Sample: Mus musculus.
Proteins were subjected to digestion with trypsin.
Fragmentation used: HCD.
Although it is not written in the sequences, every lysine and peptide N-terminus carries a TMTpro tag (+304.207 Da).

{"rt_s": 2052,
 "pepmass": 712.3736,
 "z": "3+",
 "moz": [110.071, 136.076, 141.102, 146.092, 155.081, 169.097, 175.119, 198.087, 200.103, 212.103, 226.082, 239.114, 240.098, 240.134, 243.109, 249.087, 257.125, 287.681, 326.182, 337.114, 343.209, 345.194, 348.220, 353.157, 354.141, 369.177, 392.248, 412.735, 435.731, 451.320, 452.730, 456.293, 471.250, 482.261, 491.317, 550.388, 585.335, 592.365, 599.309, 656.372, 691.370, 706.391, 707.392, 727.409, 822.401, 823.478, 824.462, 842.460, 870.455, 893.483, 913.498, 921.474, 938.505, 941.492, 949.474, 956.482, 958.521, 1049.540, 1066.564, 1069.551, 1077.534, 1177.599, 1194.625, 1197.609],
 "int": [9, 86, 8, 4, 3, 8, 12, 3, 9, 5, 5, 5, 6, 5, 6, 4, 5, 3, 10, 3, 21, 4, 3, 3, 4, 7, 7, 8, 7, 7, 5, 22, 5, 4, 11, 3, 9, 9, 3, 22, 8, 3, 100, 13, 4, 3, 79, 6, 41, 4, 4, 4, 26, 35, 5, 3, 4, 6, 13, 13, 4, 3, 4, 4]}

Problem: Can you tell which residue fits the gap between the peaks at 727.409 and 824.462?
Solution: The distance between the peaks is 97.053, which fits the residue mass of proline (P), 97.053.

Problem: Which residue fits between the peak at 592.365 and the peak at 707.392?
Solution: The residue matching the gap of 115.027 is aspartate (D), residue mass 115.027.

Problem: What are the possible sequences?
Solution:
* SVTDYAQQNPAAQ[+0.9840]LPAR (99%)

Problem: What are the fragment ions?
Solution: 136.076 = imm Y, 141.102 = internal-PA-CO, 169.097 = internal-PA, 175.119 = y1, 200.103 = internal-AQ, 212.103 = internal-NP, 240.134 = internal-PAA, 243.109 = internal-QN, 257.125 = internal-QQ, 326.182 = y3-NH3, 343.209 = y3, 369.177 = internal-PAAQ[+0.9840], 392.248 = b1, 412.735 = y8^2+, 456.293 = y4, 482.261 = internal-PAAQ[+0.9840]L, 491.317 = b2, 585.335 = y5, 592.365 = b3, 656.372 = y6, 707.392 = b4, 727.409 = y7, 824.462 = y8, 842.460 = a5, 870.455 = b5, 913.498 = a6, 921.474 = y9-NH3, 938.505 = y9, 941.492 = b6, 1049.540 = y10-NH3, 1066.564 = y10, 1069.551 = b7, 1177.599 = y11-NH3, 1194.625 = y11, 1197.609 = b8

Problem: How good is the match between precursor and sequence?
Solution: Computed m/z 712.3733, giving +0.5 ppm error.

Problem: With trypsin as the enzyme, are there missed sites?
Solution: Count: 0.